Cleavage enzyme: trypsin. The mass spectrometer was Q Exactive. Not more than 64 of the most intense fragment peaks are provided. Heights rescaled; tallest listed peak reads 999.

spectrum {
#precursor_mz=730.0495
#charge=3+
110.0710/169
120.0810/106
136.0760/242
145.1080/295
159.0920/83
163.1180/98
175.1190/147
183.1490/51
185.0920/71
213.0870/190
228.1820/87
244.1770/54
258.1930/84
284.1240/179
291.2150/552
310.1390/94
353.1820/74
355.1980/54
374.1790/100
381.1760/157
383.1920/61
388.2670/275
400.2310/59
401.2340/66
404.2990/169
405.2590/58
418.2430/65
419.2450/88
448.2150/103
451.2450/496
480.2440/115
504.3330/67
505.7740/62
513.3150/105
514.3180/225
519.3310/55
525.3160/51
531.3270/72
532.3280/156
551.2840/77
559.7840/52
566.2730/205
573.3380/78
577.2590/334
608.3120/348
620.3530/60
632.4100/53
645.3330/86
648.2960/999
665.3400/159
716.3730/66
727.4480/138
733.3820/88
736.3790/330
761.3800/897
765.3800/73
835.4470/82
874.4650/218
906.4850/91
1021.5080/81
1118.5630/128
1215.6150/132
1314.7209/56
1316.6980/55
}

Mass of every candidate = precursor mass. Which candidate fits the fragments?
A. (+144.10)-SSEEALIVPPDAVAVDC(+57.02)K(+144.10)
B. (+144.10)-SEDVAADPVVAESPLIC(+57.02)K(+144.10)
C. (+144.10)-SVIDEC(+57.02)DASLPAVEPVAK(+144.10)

A, i.e. (+144.10)-SSEEALIVPPDAVAVDC(+57.02)K(+144.10). Matched ions (b and y): 17 for A, 2 for B and 1 for C.

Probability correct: 0.99
Explained peaks:
291.2150 → y1
451.2450 → y2
566.2730 → y3
665.3400 → y4
736.3790 → y5
835.4470 → y6
906.4850 → y7
1021.5080 → y8
1118.5630 → y9
559.7840 → y9++
1215.6150 → y10
608.3120 → y10++
448.2150 → b3
577.2590 → b4
648.2960 → b5
761.3800 → b6
874.4650 → b7
733.3820 → a6
185.0920 → int(PD-CO)
213.0870 → int(PD)
284.1240 → int(PDA)
310.1390 → int(PPD)
381.1760 → int(PPDA)
383.1920 → int(PDAV)
480.2440 → int(PPDAV)
551.2840 → int(PPDAVA)
145.1080 → tag ion